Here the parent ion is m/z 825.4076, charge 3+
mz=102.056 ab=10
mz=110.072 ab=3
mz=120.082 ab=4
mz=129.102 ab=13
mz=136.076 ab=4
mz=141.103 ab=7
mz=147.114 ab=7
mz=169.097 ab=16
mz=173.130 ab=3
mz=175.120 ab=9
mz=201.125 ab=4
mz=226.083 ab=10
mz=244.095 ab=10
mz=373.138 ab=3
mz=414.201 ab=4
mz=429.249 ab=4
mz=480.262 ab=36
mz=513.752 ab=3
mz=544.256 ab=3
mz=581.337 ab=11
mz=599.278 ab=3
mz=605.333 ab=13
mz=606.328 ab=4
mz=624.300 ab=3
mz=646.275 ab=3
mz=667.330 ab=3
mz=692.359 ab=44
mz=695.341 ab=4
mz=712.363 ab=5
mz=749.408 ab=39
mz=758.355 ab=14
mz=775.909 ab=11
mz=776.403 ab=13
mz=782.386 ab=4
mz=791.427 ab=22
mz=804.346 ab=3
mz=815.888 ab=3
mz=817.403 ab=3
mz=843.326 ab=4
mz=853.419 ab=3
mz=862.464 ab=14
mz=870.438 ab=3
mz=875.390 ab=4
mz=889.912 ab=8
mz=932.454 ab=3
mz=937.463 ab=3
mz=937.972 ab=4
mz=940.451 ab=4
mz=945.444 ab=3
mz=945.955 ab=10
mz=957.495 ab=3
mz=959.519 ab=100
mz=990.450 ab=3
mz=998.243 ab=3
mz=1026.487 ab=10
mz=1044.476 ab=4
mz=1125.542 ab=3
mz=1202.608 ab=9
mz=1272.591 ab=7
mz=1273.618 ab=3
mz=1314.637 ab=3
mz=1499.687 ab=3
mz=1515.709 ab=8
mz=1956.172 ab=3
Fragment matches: y(10) at 959.52, y(7) at 692.36, y(10)^2 at 480.26, y(8) at 791.43, int(PA) at 169.10, y(9) at 862.46, y(1)-H2O at 129.10, y(6) at 605.33, b(11)-H2O at 1026.49, E immonium at 102.06, int(EN-H2O) at 226.08, int(EN) at 244.10, y(12) at 1202.61, b(15) at 1515.71, y(1) at 147.11, b(13) at 1272.59, int(PA-CO) at 141.10, b(7) at 712.36, b(4) at 414.20, b(7)-NH3 at 695.34, y(4)-H2O at 429.25, y(2)-NH3 at 201.13, b(10)-NH3 at 940.45, b(11) at 1044.48, b(9) at 870.44, b(6)-NH3 at 624.30, y(13)-NH3 at 1314.64, b(9)-NH3 at 853.42, int(ENE) at 373.14, b(12)-H2O at 1125.54
First choice: IGENLNASASSVENEPAVSSATQAK
How sure: 90%
Precursor error: +3.1 ppm | Intensity explained: 65% | From protein: Little elongation complex subunit 2 (ICE2, Q659A1) | Residues: 51-75

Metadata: Sample from Homo sapiens. Conditions of this sample: strain: HCC1143; material: cells; extract: HLA class I bound peptides (immunoprecipitation); method: Q Exactive. Tandem mass spectra were obtained by HCD.